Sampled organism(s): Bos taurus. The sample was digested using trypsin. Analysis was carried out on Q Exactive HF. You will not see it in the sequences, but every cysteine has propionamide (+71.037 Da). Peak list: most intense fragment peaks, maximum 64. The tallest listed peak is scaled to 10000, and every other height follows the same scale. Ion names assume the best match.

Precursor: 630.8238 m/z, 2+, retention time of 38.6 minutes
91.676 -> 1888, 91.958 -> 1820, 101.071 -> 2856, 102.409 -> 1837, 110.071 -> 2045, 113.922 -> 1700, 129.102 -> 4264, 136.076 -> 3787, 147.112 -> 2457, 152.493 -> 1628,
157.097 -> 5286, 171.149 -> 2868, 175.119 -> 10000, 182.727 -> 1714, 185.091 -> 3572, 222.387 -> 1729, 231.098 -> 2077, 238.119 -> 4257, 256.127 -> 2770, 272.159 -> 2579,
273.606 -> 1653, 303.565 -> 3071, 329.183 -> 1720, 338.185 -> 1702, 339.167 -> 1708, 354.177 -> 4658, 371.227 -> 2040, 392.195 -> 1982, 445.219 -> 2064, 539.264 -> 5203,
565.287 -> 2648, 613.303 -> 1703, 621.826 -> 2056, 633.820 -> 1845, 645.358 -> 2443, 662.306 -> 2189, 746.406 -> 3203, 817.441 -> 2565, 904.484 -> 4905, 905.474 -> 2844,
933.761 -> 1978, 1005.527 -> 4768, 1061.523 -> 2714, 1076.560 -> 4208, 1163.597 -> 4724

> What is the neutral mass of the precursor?
1259.633 Da = 2 × (m/z − 1.00728).

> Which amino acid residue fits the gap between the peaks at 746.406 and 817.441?
The two peaks differ by 71.035; this matches alanine (A), residue mass 71.037.

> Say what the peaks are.
y1+ +R at 175.119, y5+ at 645.358, y6+ +T at 746.406, y7+ +A at 817.441, y8+ +S at 904.484, y9+ +T at 1005.527, y10+ +A at 1076.560, y11+ +S at 1163.597, b2+ +PS at 185.091, b3+ +A at 256.127, b3-H2O+ at 238.119, b4-H2O+ at 339.167, a2+ at 157.097, precursor-H2O++ at 621.826

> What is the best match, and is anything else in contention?
  PSATSATLELDR (99%)

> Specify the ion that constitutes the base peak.
The peak at m/z 175.119 belongs to y1+, i.e. the last residue (R), charge 1+.

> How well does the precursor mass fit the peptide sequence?
Theoretical m/z = 630.8251, thus error = -2.1 ppm.